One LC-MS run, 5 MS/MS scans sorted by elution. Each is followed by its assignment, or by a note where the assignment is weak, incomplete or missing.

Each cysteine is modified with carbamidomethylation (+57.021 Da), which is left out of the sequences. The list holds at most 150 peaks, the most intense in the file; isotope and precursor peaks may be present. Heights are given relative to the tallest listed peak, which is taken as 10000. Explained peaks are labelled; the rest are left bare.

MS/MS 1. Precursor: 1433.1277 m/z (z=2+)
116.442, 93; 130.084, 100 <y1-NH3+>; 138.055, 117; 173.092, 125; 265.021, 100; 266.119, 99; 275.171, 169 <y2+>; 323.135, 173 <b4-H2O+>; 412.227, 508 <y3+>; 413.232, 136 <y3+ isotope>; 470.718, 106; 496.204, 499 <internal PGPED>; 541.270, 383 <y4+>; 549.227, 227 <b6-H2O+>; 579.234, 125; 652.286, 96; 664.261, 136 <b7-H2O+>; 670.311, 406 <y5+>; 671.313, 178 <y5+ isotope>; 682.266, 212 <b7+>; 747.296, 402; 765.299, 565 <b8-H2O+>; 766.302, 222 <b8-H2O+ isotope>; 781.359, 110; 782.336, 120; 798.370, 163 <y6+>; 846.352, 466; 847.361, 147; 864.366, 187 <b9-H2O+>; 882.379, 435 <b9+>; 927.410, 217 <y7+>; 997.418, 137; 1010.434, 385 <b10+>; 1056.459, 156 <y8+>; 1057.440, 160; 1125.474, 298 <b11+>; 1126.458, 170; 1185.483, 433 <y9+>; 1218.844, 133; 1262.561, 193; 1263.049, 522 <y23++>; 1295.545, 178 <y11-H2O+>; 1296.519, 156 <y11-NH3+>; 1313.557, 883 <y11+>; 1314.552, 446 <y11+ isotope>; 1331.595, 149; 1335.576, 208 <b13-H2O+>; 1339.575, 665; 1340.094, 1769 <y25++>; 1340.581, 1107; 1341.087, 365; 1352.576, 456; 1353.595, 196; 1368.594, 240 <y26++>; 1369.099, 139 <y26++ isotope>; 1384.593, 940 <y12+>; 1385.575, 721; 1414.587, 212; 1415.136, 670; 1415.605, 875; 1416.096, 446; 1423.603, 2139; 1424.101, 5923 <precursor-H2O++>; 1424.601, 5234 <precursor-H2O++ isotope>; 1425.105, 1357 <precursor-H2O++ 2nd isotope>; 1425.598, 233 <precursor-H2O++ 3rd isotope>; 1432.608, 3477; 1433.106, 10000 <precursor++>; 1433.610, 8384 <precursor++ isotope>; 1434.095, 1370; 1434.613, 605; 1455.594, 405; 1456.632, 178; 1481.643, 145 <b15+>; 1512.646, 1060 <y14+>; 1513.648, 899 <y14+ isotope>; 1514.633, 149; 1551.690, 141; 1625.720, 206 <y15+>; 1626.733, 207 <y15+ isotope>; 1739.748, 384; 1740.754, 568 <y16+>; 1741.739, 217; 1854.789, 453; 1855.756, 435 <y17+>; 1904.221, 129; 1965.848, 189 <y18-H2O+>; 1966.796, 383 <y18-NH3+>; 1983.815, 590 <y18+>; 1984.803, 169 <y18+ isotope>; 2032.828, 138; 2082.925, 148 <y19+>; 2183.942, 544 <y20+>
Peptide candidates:
#1 EGPGPEDTVQDN(deam)LGAAGAEEEQEEHQK (prob. 0.50)
#2 EGPGPEDTVQDNLGAAGAEEEQEEHQK isolated at M+1 (prob. 0.35)
#3 none of these (prob. 0.15)
Species: Homo sapiens

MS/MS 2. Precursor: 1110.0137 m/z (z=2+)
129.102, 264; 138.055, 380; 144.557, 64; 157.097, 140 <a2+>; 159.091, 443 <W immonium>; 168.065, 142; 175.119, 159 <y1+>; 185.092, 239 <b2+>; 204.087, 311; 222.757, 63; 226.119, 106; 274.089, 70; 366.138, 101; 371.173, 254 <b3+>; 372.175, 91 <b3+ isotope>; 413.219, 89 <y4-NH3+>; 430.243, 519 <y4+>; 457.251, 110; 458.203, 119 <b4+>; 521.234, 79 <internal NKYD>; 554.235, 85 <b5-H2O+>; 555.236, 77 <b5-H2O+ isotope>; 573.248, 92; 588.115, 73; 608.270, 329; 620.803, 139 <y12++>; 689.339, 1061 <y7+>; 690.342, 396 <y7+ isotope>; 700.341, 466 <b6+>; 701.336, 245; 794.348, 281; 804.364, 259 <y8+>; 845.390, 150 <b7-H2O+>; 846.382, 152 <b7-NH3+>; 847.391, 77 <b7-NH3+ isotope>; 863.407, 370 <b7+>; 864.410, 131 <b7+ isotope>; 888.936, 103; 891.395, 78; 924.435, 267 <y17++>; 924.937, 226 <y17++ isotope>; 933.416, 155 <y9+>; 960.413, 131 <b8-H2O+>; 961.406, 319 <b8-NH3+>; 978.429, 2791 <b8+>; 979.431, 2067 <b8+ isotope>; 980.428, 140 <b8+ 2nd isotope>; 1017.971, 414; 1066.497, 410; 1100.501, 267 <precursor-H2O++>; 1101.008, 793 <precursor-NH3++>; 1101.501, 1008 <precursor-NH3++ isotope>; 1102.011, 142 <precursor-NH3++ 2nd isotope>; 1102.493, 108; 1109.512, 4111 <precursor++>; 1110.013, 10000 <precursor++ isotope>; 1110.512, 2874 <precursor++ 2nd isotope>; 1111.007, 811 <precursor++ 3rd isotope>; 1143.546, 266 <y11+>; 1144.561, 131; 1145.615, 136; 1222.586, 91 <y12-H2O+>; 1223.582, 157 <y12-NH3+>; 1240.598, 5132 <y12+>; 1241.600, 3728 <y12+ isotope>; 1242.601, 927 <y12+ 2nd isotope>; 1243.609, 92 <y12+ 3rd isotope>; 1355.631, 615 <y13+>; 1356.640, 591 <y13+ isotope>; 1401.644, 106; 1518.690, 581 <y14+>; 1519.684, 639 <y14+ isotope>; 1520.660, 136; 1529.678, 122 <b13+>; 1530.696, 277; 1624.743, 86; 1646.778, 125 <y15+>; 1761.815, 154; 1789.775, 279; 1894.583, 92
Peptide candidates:
#1 SPWSNKYDPPLEDGAMPSAR isolated at M+1 (prob. 0.90)
Mods: none; Theoretical neutral mass: 2217.0161 Da; Species: Homo sapiens

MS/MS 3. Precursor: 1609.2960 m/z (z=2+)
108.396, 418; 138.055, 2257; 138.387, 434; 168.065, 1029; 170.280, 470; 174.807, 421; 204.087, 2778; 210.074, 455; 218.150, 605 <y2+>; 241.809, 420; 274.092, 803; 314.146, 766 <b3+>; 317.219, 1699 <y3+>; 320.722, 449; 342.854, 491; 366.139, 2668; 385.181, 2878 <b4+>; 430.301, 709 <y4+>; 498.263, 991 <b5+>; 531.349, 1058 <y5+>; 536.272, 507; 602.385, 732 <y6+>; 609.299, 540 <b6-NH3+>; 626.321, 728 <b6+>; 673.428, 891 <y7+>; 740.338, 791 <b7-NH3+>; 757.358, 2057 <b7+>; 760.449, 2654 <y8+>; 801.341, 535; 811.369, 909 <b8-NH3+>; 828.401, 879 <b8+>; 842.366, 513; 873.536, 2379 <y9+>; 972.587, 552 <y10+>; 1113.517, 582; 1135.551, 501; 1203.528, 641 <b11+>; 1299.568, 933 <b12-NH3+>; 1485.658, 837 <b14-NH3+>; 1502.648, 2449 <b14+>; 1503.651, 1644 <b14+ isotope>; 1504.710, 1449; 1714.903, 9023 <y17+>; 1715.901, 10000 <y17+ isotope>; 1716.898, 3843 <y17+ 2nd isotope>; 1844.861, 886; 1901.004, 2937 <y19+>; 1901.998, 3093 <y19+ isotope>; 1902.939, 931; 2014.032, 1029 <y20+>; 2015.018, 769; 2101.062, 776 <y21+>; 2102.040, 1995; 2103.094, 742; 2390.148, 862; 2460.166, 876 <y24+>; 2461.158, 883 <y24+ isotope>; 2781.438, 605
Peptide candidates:
#1 ANQAIQMACQSLGEPGCTQAQVLSAATIVAK isolated at M+1 (prob. 0.90)
Mods: only the fixed ones; Theoretical neutral mass: 3215.5737 Da; Species: Homo sapiens

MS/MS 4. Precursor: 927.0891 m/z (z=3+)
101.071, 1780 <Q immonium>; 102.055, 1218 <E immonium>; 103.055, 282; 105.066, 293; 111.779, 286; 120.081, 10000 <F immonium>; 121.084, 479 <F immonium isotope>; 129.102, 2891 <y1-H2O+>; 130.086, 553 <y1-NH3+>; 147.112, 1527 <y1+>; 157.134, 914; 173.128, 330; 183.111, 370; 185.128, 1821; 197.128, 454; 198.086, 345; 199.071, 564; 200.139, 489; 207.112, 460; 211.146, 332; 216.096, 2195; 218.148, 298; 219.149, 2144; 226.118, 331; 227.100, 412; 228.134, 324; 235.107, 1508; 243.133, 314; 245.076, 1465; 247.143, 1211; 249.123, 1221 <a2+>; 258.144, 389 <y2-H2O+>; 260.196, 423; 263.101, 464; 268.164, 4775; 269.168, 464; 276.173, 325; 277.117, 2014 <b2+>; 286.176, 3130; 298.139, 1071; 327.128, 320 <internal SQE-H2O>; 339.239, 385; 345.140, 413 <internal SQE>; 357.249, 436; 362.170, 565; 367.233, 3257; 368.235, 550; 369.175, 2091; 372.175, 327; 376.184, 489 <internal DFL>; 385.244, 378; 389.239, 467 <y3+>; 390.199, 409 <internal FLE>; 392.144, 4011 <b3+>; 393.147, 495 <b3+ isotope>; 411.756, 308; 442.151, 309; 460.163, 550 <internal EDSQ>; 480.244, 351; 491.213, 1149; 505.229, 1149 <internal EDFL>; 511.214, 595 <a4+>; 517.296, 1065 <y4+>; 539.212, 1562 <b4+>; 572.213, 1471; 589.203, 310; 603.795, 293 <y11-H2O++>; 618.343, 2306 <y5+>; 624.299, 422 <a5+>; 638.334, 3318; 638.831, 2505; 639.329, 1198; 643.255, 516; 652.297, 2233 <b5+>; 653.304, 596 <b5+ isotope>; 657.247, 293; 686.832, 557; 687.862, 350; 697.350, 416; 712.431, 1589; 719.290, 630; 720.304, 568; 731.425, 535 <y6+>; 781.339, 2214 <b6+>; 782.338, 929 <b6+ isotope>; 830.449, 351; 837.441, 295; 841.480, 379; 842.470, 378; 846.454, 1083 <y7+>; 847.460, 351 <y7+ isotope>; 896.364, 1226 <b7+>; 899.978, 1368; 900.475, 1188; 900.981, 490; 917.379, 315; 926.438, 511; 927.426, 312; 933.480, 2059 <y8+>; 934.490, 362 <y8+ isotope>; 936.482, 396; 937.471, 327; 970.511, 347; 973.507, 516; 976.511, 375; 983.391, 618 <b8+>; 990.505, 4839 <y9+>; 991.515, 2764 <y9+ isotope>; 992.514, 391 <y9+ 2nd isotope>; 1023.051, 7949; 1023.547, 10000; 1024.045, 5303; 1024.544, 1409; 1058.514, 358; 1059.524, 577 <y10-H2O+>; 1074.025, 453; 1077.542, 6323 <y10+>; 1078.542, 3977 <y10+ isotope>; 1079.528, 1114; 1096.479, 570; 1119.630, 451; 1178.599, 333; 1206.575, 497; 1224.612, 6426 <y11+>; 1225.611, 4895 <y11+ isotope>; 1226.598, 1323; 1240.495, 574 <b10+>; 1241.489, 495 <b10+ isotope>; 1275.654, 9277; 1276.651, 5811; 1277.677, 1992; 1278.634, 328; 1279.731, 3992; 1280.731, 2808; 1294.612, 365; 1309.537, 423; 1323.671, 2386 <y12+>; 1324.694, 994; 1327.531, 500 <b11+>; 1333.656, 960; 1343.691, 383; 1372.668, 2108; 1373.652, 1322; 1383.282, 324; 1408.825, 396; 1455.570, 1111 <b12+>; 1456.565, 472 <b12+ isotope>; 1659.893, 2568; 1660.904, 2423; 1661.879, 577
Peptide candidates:
#1 FEDFLEDSQESQVFSGSDITQLEK isolated at M+1 (prob. 0.60)
#2 FEDFLEDSQESQ(deam)VFSGSDITQLEK (prob. 0.30)
The extra dalton could be deamidation or an isotope peak.
Species: Homo sapiens

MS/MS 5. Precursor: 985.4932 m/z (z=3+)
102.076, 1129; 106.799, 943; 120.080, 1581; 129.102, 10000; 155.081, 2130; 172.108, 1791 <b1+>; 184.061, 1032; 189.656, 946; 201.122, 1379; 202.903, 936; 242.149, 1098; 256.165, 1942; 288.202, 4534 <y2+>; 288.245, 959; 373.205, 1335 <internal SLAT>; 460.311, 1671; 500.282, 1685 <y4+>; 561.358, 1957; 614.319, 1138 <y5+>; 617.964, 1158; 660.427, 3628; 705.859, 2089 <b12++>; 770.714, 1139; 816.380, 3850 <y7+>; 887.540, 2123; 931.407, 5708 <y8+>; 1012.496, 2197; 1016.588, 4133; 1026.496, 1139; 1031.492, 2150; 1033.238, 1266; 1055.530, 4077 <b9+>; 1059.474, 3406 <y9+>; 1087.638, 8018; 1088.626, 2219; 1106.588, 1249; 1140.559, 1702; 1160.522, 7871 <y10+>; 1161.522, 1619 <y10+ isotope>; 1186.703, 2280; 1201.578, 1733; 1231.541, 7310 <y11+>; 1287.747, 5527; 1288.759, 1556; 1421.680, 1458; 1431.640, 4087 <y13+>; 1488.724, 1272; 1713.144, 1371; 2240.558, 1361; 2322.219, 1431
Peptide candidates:
#1 (carb)-KPSETQELVQQVLSLATQDSDNPDLR (prob. 0.90)
Mods: carbamylation on the N-terminus; Theoretical neutral mass: 2953.4629 Da; Species: Homo sapiens

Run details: The sample comes from Homo sapiens. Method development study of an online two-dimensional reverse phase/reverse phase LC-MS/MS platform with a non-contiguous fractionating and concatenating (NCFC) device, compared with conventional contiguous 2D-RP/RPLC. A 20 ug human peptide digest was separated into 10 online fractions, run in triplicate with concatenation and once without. Sample details: fraction: 02. Enzyme: trypsin. The peptide ions were fragmented by HCD.